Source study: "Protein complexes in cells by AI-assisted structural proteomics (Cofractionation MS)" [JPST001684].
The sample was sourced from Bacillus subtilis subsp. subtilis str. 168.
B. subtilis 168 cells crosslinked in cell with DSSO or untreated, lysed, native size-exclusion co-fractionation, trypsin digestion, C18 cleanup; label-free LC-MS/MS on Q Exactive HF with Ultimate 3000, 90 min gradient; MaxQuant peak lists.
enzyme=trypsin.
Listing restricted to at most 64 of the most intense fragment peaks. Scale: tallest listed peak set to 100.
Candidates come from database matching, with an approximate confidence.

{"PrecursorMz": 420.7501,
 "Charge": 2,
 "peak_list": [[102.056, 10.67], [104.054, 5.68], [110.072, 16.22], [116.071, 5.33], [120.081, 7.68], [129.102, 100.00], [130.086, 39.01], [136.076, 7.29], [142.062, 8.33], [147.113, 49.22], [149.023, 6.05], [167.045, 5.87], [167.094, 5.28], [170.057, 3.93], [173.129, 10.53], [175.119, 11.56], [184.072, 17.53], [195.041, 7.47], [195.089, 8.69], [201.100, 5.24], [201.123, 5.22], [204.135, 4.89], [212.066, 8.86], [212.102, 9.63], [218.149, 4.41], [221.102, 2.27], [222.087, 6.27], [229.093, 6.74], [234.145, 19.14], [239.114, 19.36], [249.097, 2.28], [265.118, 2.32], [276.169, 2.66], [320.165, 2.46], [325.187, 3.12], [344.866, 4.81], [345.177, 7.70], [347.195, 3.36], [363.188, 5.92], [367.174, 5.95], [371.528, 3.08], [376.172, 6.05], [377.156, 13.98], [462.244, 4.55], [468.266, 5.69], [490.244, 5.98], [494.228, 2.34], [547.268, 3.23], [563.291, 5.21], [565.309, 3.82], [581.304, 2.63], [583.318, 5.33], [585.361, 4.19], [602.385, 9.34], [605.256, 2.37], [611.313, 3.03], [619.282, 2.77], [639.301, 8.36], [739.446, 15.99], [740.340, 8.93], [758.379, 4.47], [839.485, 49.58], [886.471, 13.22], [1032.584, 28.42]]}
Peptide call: THQLTIK
Probability correct: 95%
Formula: C37H65N11O11
Theoretical neutral mass: 839.4865 Da
Precursor mass error: -1.0 ppm
Matched intensity: 41%
Bond coverage: 5 of 6
Species: Bacillus subtilis
Observed mass: 839.486 Da
Peak labels:
* 147.113 = y1 +K
* 602.385 = y5
* 739.446 = y6 +H
* 239.114 = b2 +TH
* 367.174 = b3 +Q
* 581.304 = b5 +LT
* 129.102 = y1-H2O
* 130.086 = y1-NH3
* 585.361 = y5-NH3
* 221.102 = b2-H2O
* 462.244 = b4-H2O
* 563.291 = b5-H2O
* 110.072 = immonium H